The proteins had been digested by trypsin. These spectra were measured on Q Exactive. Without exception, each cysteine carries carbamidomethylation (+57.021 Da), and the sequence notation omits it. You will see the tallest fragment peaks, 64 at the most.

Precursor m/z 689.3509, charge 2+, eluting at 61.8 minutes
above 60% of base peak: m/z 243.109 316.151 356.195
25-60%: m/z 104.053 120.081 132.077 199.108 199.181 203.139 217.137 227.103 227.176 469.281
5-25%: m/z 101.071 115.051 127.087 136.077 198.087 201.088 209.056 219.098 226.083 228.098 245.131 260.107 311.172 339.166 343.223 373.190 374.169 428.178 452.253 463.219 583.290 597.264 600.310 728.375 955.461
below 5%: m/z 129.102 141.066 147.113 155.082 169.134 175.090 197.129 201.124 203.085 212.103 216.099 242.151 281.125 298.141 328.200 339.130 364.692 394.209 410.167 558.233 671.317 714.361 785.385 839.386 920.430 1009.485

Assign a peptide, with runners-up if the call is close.
NQILMQSGTAMLA (99%)

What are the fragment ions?
203.139 [y2], 243.109 [b2], 356.195 [b3], 469.281 [b4], 600.310 [b5], 728.375 [b6], 226.083 [b2-NH3], 339.166 [b3-NH3], 452.253 [b4-NH3], 583.290 [b5-NH3], 955.461 [b9-H2O], 328.200 [a3], 373.190 [int LMQ], 374.169 [int QSGT], 101.071 [immonium Q], 104.053 [immonium M]

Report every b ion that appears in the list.
b2, b3, b4, b5 and b6.